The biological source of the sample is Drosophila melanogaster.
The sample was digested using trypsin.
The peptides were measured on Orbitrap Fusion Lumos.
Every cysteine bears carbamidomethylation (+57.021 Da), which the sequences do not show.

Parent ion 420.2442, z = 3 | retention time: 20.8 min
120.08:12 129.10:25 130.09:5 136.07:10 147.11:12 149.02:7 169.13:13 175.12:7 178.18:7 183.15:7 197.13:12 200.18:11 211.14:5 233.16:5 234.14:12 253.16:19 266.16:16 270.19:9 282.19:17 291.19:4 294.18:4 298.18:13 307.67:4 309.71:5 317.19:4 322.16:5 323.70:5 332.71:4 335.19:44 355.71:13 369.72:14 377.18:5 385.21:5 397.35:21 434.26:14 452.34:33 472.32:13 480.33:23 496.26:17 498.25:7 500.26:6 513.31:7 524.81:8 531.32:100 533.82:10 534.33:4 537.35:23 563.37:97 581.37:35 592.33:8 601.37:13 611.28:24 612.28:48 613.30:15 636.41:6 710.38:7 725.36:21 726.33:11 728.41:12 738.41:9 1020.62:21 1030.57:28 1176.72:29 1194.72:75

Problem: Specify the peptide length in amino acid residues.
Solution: Length: 11 residues.

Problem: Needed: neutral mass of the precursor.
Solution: The neutral mass is 1257.711 Da, from (m/z − 1.00728) × 3.

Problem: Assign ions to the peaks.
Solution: y1+ (147.11), y2+ (234.14), y3+ (335.19), y4+ (434.26), y5+ (531.32), y5++ (266.16), b2+ (270.19), b4+ (480.33), b5+ (581.37), b5++ (291.19), b6+ (728.41), y1-H2O+ (129.10), y1-NH3+ (130.09), y3-H2O+ (317.19), y5-H2O+ (513.31), b2-NH3+ (253.16), b3-H2O++ (175.12), b5-H2O+ (563.37), b5-H2O++ (282.19), b6-H2O++ (355.71), a4+ (452.34), internal PV-CO (169.13), internal PL-CO (183.15), internal PV (197.13), internal PL (211.14), internal PVT (298.18), internal PVTS (385.21)

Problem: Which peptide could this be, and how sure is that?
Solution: IRPLTM[Oxidation]PVTSK [99%]

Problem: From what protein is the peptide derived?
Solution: Blanks (blanks, Q9VRL8), residues 110 to 120.

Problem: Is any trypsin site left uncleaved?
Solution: Zero.